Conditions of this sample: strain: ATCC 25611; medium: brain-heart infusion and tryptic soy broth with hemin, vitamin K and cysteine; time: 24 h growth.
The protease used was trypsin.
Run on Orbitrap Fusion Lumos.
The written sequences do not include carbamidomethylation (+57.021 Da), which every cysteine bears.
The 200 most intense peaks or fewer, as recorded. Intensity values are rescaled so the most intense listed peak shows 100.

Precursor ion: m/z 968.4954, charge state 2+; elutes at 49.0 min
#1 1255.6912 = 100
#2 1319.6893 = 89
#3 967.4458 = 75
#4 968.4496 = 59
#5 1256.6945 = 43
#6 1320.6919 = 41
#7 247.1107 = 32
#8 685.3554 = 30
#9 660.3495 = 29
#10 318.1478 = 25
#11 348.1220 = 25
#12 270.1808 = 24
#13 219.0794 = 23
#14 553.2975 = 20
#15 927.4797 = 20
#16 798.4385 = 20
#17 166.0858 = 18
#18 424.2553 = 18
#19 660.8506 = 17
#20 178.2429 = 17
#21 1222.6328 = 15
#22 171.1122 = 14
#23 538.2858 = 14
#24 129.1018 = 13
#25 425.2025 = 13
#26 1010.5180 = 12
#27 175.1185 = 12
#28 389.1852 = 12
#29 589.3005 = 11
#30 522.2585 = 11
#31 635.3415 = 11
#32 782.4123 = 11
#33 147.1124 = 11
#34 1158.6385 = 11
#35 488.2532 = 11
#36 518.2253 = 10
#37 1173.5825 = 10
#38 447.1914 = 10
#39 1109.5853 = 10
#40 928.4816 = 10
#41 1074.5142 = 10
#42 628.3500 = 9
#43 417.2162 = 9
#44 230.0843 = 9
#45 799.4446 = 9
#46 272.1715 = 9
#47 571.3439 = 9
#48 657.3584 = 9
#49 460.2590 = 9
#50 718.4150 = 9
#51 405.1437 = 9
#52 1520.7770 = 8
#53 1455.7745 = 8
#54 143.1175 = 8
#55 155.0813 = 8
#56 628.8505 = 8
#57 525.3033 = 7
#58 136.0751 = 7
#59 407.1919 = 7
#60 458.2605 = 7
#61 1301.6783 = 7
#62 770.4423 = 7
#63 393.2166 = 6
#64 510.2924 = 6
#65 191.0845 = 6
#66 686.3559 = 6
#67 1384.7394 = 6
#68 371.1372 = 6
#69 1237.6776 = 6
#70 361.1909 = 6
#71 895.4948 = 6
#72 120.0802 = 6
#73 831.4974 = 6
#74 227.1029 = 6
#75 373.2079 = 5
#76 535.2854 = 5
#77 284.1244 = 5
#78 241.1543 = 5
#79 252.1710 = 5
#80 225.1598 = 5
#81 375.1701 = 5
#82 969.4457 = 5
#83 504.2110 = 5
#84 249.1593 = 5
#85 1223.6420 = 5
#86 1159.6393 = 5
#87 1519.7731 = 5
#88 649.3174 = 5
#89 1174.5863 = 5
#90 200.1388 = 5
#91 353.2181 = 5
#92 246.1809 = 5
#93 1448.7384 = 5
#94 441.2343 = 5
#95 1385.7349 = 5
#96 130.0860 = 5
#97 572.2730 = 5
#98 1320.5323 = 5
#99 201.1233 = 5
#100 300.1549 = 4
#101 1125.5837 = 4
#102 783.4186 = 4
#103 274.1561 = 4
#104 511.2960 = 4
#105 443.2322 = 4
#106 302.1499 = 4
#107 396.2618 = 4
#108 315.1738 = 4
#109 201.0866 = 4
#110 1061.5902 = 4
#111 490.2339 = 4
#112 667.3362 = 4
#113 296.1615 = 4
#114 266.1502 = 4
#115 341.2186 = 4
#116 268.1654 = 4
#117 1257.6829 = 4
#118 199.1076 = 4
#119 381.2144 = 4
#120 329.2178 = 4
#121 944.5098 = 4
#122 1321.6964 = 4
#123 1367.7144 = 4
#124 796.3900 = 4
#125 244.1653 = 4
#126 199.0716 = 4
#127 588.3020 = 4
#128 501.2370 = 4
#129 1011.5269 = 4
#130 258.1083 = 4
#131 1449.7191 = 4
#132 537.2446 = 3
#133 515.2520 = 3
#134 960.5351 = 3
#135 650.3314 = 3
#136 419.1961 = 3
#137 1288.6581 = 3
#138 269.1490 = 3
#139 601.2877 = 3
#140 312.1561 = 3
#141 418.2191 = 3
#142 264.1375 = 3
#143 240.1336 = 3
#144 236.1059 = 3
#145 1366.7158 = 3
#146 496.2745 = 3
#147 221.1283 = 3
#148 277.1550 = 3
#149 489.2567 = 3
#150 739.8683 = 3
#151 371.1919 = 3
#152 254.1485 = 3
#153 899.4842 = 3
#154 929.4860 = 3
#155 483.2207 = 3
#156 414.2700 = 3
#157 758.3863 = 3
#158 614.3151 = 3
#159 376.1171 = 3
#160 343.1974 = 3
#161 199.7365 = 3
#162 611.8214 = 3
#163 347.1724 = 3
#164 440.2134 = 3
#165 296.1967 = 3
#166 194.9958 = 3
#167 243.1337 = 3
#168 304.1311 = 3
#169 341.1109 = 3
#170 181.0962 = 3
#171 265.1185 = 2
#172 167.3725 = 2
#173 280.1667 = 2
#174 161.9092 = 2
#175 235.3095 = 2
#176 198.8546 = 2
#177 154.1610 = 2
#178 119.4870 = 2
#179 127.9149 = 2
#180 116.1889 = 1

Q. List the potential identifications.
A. GIVM[+15.9949]AEPPTELFIEM[+15.9949]VK, 0.99

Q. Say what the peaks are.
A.
120.0802  immonium F
129.1018  y1-H2O
130.0860  y1-NH3
143.1175  a2
147.1124  y1
171.1122  b2
246.1809  y2
252.1710  b3-H2O
270.1808  b3
296.1615  int(PPT)
318.1478  int(VM[+15.9949]A)
329.2178  y3-CH4SO
348.1220  int(M[+15.9949]AE)
353.2181  b4-CH4SO
393.2166  y3
417.2162  b4
418.2191  b4 iso1
424.2553  b5-CH4SO
425.2025  int(EPPT)
441.2343  int(PTEL)
447.1914  int(VM[+15.9949]AE)
458.2605  y4-CH4SO
460.2590  a5
488.2532  b5
489.2567  b5 iso1
522.2585  y4
538.2858  int(PPTEL)
553.2975  b6-CH4SO
571.3439  y5-CH4SO
588.3020  int(PTELF)
611.8214  y10^2+
628.3500  y11-CH4SO^2+
628.8505  y11-CH4SO^2+ iso1
635.3415  y5
660.3495  y11^2+
660.8506  y11^2+ iso1
685.3554  int(PPTELF)
686.3559  int(PPTELF) iso1
718.4150  y6-CH4SO
782.4123  y6
783.4186  y6 iso1
831.4974  y7-CH4SO
895.4948  y7
960.5351  y8-CH4SO
1061.5902  y9-CH4SO
1125.5837  y9
1158.6385  y10-CH4SO
1159.6393  y10-CH4SO iso1
1222.6328  y10
1223.6420  y10 iso1
1255.6912  y11-CH4SO
1256.6945  y11-CH4SO iso1
1301.6783  y11-H2O
1319.6893  y11
1320.6919  y11 iso1
1321.6964  y11 iso2
1384.7394  y12-CH4SO
1385.7349  y12-CH4SO iso1
1448.7384  y12
1455.7745  y13-CH4SO
1519.7731  y13
1520.7770  y13 iso1

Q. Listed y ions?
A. y1, y2, y3, y4, y5, y6, y7, y9, y10, y11, y12 and y13.

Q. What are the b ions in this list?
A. b2, b3, b4 and b5.

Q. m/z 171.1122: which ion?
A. The peak at m/z 171.1122 is b2: the first 2 residues (GI), charge 1+.